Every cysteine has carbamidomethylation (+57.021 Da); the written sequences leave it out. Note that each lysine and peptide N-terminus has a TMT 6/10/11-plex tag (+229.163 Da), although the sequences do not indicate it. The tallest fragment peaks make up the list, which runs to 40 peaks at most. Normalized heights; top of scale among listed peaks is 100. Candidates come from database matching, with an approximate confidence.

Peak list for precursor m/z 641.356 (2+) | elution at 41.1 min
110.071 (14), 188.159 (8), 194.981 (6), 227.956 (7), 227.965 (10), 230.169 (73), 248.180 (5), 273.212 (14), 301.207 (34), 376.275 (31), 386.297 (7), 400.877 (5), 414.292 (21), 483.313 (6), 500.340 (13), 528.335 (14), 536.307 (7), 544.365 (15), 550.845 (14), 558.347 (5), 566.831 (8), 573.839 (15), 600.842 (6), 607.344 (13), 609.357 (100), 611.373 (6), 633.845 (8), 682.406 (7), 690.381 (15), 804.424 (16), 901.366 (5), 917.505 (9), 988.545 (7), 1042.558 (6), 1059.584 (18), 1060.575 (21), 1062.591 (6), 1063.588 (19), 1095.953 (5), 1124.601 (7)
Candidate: AINM[Oxidation]ACK (confidence 99%)
Intensity explained: 63% | Protein: Dynein heavy chain, cytoplasmic (Dhc64C, P37276) | Species: Drosophila melanogaster | Observed mass: 1280.697 Da | Residues the ladder does not order: none
Fragment matches: 376.275 -> y1; 536.307 -> y2; 607.344 -> y3; 301.207 -> b1; 414.292 -> b2; 528.335 -> b3; 690.381 -> y4-CH4SO; 804.424 -> y5-CH4SO; 917.505 -> y6-CH4SO; 611.373 -> b4-CH4SO; 682.406 -> b5-CH4SO; 273.212 -> a1; 386.297 -> a2; 500.340 -> a3; 609.357 -> precursor-CH4SO 2+; 230.169 -> whole tag

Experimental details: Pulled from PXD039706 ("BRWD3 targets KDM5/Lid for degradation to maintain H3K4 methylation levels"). The analysed material came from Drosophila melanogaster. Sample details: material: embryos; time: 18-24 h after egg laying; extract: anti-HA immunoprecipitation; mixed conditions: BRWD3-HA IP and Oregon-R control IP, 3 replicates each. The proteins had been digested by trypsin. Fragmentation was carried out by HCD, with Orbitrap Fusion as the instrument.